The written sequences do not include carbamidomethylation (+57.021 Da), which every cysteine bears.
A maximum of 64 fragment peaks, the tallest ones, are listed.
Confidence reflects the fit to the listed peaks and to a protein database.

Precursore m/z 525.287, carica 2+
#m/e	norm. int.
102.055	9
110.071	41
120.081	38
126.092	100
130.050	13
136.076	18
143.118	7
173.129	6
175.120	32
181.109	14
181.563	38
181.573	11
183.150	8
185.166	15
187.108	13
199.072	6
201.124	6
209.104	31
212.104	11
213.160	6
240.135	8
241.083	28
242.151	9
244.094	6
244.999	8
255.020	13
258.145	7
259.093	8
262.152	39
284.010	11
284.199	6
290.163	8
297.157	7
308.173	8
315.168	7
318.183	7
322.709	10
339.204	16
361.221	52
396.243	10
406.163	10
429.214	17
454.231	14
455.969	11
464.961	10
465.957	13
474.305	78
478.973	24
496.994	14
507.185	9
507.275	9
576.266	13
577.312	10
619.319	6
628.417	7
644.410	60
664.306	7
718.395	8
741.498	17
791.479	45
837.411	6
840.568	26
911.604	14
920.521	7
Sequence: [Acetyl]-SEFK[Acetyl]IVSR, probability 99%
Modifications: acetylation on the N-terminus and acetylation on K4
Calculated mass: 1048.5553 Da
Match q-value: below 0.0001
From protein: Uncharacterized protein YNL050C (YNL050C, P53952)
Residues: 2-9
Organism: Saccharomyces cerevisiae
Precursor neutral mass: 1048.559 Da
Interpreted peaks:
- immonium K(ac)-NH3, 126.092
- y4+, 474.305
- y5+, 644.410
- y3+, 361.221
- y6+, 791.479
- y2+, 262.152
- immonium F, 120.081
- y1+, 175.120
- b2-H2O+, 241.083
- IV-CO internal, 185.166
- b4+, 576.266
- b1+, 130.050
- VS internal, 187.108
- b3+, 406.163
- y5++, 322.709
- y6++, 396.243
- a1+, 102.055
- b2+, 259.093
- y7+, 920.521
- FK[Acetyl] internal, 318.183
- immonium K(ac), 143.118
- K[Acetyl]I internal, 284.199
- IV internal, 213.160

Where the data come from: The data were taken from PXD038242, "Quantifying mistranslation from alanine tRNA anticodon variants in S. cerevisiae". Sample species: Saccharomyces cerevisiae. The sample: material: cells; medium: medium lacking leucine and uracil. Proteolysis: trypsin. Measured on Orbitrap Eclipse (HCD).